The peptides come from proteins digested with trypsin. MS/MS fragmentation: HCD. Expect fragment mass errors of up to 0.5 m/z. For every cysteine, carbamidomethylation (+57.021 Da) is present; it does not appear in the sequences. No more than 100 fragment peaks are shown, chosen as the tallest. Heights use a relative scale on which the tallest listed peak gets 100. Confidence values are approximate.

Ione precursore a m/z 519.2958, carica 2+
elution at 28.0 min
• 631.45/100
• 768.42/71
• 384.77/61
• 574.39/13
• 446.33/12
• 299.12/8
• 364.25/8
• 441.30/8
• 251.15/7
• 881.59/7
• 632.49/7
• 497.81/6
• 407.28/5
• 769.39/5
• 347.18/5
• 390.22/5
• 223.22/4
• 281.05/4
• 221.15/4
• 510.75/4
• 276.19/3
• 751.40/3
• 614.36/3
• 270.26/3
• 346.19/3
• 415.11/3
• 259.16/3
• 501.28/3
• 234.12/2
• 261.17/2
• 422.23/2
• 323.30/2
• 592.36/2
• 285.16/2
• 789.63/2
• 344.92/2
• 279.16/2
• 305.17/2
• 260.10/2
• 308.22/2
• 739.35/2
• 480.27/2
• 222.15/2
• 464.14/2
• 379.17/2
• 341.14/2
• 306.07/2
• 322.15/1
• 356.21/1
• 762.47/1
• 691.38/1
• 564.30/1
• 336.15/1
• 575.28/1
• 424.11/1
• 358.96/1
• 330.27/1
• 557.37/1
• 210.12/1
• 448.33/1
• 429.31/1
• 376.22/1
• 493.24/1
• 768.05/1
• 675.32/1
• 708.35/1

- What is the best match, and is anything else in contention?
  1. [Carbamyl]-LIHGQVATR (fairly confident)

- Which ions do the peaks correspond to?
  y2	276.19
y3	347.18
y4	446.33
y5	574.39
y6	631.45
y7	768.42
y7²⁺	384.77
y8	881.59
y8²⁺	441.30
b2	270.26
b3	407.28
b5	592.36
y2-NH3	259.16
y6-NH3	614.36
y7-NH3	751.40
y6 13C	632.49
y7 13C	769.39

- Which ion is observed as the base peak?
  At m/z 631.45 the ion is y6, which denotes the last 6 residues (GQVATR), charge 1+.

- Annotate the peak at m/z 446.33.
  The identity of the m/z 446.33 peak is y4: the last 4 residues (VATR), charge 1+.